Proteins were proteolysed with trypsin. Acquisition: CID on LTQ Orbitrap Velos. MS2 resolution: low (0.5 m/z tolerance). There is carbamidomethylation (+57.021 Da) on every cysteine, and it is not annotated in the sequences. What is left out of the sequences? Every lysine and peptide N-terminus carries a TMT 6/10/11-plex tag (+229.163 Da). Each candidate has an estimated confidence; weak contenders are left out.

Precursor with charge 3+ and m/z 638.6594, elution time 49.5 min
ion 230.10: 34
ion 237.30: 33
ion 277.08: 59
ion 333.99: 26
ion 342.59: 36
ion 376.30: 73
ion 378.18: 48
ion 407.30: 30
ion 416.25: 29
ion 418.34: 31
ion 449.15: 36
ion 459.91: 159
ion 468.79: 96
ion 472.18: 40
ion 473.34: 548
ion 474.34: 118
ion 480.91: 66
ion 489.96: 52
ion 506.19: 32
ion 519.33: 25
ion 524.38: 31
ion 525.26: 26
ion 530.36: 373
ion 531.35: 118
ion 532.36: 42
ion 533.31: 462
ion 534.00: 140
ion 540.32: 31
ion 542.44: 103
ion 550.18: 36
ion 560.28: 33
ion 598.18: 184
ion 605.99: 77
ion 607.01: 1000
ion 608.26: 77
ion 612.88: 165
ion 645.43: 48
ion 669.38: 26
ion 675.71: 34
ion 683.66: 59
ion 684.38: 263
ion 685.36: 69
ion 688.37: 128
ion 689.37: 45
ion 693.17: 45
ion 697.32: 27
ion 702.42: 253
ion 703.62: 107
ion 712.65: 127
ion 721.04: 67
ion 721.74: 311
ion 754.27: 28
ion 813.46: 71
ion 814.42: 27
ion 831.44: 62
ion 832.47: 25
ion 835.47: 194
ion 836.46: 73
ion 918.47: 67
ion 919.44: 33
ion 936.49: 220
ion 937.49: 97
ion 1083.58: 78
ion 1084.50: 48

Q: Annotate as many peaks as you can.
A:
376.30 → y1
416.25 → y6^2
459.91 → b6-H2O^2
468.79 → b6^2
473.34 → y2
474.34 → y2 M+1
489.96 → y7^2
530.36 → y3
531.35 → y3 M+1
533.31 → b7-H2O^2
540.32 → y8^2
542.44 → b7^2
560.28 → b3
607.01 → b8^2
645.43 → y4
688.37 → b4
689.37 → b4 M+1
702.42 → y5
721.74 → y11^2 or b11^2
813.46 → y6-H2O
831.44 → y6
832.47 → y6 M+1
835.47 → b5
836.46 → b5 M+1
918.47 → b6-H2O
936.49 → b6
937.49 → b6 M+1
1083.58 → b7
1084.50 → b7 M+1

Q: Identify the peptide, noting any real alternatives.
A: NESQFTFEGDGPK
Estimated probability: 99%
Other candidates: -

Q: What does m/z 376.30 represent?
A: m/z 376.30, ion y1, the last residue (K), charge 1+.

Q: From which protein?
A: Nuclear transport factor 2 (PCAL00307_LOCUS18598, A0A6S8XNK5), residues 31 to 43.

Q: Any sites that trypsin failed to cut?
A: No, none.